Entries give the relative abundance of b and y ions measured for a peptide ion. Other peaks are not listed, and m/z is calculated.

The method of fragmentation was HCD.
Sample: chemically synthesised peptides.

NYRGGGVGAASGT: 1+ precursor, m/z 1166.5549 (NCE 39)
177.087	8	y2+
264.119	5	y3+
278.114	62	b2+
434.215	100	b3+
491.236	18	b4+
548.258	13	b5+
562.283	6	y7+
605.279	17	b6+
761.369	10	b8+
832.406	9	b9+
889.449	15	y11+
990.475	8	b11+
1047.497	20	b12+
1052.512	10	y12+

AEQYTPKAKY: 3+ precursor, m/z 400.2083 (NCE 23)
182.081	24	y1+
201.087	49	b2+
303.684	11	y5++
310.176	14	y2+
329.146	4	b3+
354.208	11	y6++
381.213	3	y3+
435.740	24	y7++
499.769	100	y8++
509.272	6	b9++
564.290	39	y9++
606.361	25	y5+
707.409	11	y6+
870.472	6	y7+

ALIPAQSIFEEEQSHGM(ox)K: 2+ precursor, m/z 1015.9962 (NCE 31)
147.113	4	y1+
185.128	70	b2+
294.148	5	y2+
298.213	17	b3+
351.170	20	y3+
488.229	15	y4+
575.261	19	y5+
681.393	5	b7+
703.319	15	y6+
783.349	11	y13++
818.867	11	y14++
832.362	15	y7+
867.394	100	y15++
923.936	13	y16++
961.404	23	y8+
1090.447	27	y9+
1237.515	60	y10+
1350.599	14	y11+
1437.631	25	y12+
1733.780	18	y15+

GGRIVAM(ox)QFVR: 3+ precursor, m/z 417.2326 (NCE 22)
175.119	13	y1+
211.132	2	y3++
242.156	6	b5++
271.151	4	b3+
274.187	30	y2+
275.161	3	y4++
277.674	11	b6++
348.679	22	y5++
351.192	39	b7++
384.235	5	b4+
415.221	15	b8++
421.256	69	y3+
433.731	1	y7++
483.304	35	b5+
488.755	6	b9++
549.314	100	y4+
554.341	68	b6+
696.350	18	y5+
701.376	21	b7+
767.387	11	y6+
829.435	9	b8+

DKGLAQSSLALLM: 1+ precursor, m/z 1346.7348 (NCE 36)
244.129	15	b2+
263.142	5	y2+
301.151	14	b3+
376.226	2	y3+
414.235	34	b4+
447.264	2	y4+
485.272	59	b5+
613.330	66	b6+
700.362	45	b7+
787.394	36	b8+
862.470	3	y8+
900.479	59	b9+
971.516	100	b10+
1084.600	93	b11+
1197.684	44	b12+

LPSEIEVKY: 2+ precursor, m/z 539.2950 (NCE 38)
182.081	31	y1+
211.144	25	b2+
298.176	5	b3+
310.176	100	y2+
409.245	29	y3+
427.219	61	b4+
482.753	49	y8++
651.371	21	y5+
669.345	17	b6+
768.414	2	b7+
780.414	14	y6+
867.446	57	y7+
964.499	23	y8+

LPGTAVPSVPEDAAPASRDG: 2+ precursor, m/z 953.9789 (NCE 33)
211.144	5	b2+
268.166	3	b3+
347.167	1	y3+
369.213	5	b4+
434.199	2	y4+
440.250	16	b5+
539.319	15	b6+
543.247	3	y11++
602.289	13	y6+
673.326	5	y7+
684.823	2	y14++
723.404	1	b8+
744.363	37	y8+
822.472	1	b9+
859.390	6	y9+
988.433	2	y10+
1085.486	37	y11+
1184.554	3	y12+
1271.586	5	y13+
1368.639	100	y14+
1467.707	7	y15+
1538.745	5	y16+
1696.814	4	y18+

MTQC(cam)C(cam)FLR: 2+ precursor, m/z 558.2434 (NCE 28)
175.119	27	y1+
233.095	30	b2+
288.203	14	y2+
361.154	3	b3+
378.170	6	y5++
435.271	16	y3+
442.199	37	y6++
492.723	37	y7++
521.185	2	b4+
595.302	34	y4+
755.333	100	y5+
883.391	98	y6+
984.439	46	y7+

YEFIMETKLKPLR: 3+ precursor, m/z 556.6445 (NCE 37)
175.119	66	y1+
288.203	5	y2+
293.113	92	b2+
377.769	9	y6++
385.256	84	y3+
428.292	40	y7++
440.182	10	b3+
492.814	20	y8++
513.351	63	y4+
558.334	100	y9++
614.876	46	y10++
626.435	87	y5+
688.410	48	y11++
752.931	17	y12++
754.530	47	y6+
855.577	68	y7+
984.620	65	y8+
1115.661	69	y9+
1228.745	5	y10+

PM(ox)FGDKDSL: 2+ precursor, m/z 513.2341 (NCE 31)
132.102	23	y1+
219.134	35	y2+
245.095	100	b2+
392.164	10	b3+
404.171	31	b7++
447.687	36	b8++
462.256	16	y4+
464.708	5	y8++
564.212	19	b5+
577.283	9	y5+
634.304	37	y6+
692.307	8	b6+
781.373	94	y7+
807.334	11	b7+
894.366	4	b8+
928.408	37	y8+

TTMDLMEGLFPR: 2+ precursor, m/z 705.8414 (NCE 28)
203.103	44	b2+
272.172	54	y2+
419.240	48	y3+
449.170	33	b4+
481.760	4	y8++
532.324	9	y4+
562.254	16	b5+
589.346	67	y5+
604.794	7	y10++
693.295	4	b6+
718.388	75	y6+
822.337	2	b7+
849.429	100	y7+
879.359	2	b8+
962.513	43	y8+
992.443	5	b9+
1077.540	61	y9+
1139.511	2	b10+
1208.580	57	y10+

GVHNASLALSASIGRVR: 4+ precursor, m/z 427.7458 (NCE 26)
175.119	3	y1+
283.638	3	b6++
294.156	2	b3+
320.198	3	y9+++
340.180	2	b7++
344.217	7	y6++
375.698	3	b8++
379.735	17	y7++
408.199	2	b4+
423.251	100	y8++
479.236	5	b5+
479.793	72	y9++
515.312	64	y10++
566.268	14	b6+
571.854	11	y11++
679.352	11	b7+
687.426	1	y6+
750.389	15	b8+

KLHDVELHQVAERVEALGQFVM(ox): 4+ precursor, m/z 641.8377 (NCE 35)
166.053	100	y1+
242.186	3	b2+
265.122	21	y2+
379.245	3	b3+
412.190	2	y3+
486.767	6	b8++
494.272	4	b4+
550.796	9	b9++
593.341	2	b5+
595.320	4	b15+++
600.330	4	b10++
618.999	8	b16+++
635.849	1	b11++
656.694	8	b17+++
675.701	12	b18+++
718.387	17	b19+++
722.383	3	b6+
767.410	2	b20+++
835.467	3	b7+
892.476	6	b15++
927.995	7	b16++
972.526	3	b8+
984.537	6	b17++
1013.047	16	b18++
1077.077	22	b19++
1150.611	4	b20++

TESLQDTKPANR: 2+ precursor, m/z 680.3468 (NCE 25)
175.119	8	y1+
231.098	19	b2+
289.162	3	y2+
318.130	21	b3+
360.199	3	y3+
431.214	7	b4+
457.252	94	y4+
465.244	16	y8++
521.786	19	y9++
559.272	11	b5+
565.302	100	y10++
585.347	17	y5+
629.823	6	y11++
674.299	30	b6+
686.394	59	y6+
775.347	11	b7+
801.421	44	y7+
903.442	12	b8+
929.480	37	y8+
1000.495	2	b9+
1042.564	5	y9+
1129.596	15	y10+
1185.575	5	b11+